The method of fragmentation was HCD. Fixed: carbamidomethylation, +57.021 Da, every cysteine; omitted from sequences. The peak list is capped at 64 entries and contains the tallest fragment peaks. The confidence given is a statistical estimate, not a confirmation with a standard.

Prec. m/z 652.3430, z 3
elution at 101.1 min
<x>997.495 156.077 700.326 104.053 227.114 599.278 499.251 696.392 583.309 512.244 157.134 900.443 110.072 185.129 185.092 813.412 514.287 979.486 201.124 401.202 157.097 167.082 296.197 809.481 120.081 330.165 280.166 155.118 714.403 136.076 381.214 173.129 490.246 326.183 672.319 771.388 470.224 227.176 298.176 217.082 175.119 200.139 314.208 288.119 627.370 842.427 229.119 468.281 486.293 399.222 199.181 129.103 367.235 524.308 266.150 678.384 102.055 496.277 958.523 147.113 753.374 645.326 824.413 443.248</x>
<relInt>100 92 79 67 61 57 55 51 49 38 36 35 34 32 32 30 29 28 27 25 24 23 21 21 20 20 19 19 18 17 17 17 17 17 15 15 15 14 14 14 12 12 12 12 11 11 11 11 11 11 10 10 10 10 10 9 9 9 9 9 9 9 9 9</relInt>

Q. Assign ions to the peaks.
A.
- y1, 156.077
- y2, 227.114
- y3, 326.183
- y5, 512.244
- y6, 599.278
- y7, 700.326
- y8, 813.412
- y9, 900.443
- y10, 997.495
- y10^2, 499.251
- b2, 185.129
- b4, 401.202
- b5, 514.287
- b6, 627.370
- b7, 714.403
- b9, 958.523
- y10-H2O, 979.486
- y10-H2O^2, 490.246
- b5-H2O, 496.277
- b7-H2O, 696.392
- b8-H2O, 809.481
- a2, 157.134
- a5, 486.293
- internal PS-CO, 157.097
- internal PS-H2O, 167.082
- internal LS-CO, 173.129
- internal PS, 185.092
- internal LL-CO, 199.181
- internal LS, 201.124
- internal TD, 217.082
- internal LL, 227.176
- internal DL, 229.119
- internal PSL-H2O, 280.166
- internal ATD, 288.119
- internal LLS-H2O, 296.197
- internal PSL, 298.176
- internal LLS, 314.208
- internal TDL, 330.165
- internal PSLT, 399.222
- internal TDLL, 443.248
- immonium E, 102.055
- immonium M, 104.053
- immonium H, 110.072

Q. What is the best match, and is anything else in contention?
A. LATDLLSLMPSLTSGEVAH [almost certain, 99%]

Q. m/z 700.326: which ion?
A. The annotation at m/z 700.326 is y7, which stands for the last 7 residues (TSGEVAH), charge 1+.

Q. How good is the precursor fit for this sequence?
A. Calculated m/z: 652.3433; error: -0.5 ppm.

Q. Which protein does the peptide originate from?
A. FAST kinase domain-containing protein 4 (TBRG4, Q969Z0), residues 316 to 334.

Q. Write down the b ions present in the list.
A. b2, b4, b5, b6, b7 and b9.